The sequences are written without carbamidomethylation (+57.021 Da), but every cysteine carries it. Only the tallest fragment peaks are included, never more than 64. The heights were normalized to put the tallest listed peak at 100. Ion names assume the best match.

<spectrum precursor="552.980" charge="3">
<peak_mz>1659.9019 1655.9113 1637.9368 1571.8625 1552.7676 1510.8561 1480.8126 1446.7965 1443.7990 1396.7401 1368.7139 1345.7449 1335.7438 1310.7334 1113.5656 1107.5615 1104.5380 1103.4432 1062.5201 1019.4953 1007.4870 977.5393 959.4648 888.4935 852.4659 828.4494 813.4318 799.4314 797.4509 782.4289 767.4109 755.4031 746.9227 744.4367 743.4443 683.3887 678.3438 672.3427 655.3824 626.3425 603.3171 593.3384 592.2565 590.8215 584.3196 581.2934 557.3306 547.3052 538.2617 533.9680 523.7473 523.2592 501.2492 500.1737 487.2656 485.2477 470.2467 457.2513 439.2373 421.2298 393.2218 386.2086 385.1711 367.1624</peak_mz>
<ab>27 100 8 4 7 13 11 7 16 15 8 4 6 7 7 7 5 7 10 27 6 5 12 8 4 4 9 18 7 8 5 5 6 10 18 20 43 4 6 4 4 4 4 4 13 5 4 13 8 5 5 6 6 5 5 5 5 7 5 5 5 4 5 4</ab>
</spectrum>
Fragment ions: 581.2934 = y5 | 678.3438 = y6 +P | 439.2373 = y8(2+) +AK | 485.2477 = b4 | 584.3196 = b5 +V | 683.3887 = b6 +V | 1345.7449 = b13-H2O | 547.3052 = p-NH3(3+)
Assignment: TFVHVVPAKPEGTFK (0.90)
PTMs: none; Theoretical neutral mass: 1655.9035 Da; Share of listed intensity explained: 17%; Bond coverage: 6 of 14; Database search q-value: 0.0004; Order not shown by the fragments: T1-H4, A8-K9, E11-K15

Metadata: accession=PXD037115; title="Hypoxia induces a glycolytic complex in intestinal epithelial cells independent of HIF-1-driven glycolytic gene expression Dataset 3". Sample origin: Homo sapiens. enzyme=trypsin. The instrument in this experiment was Q Exactive. The peak lists were processed by MaxQuant, which moves fragments of known charge to their 1+ m/z.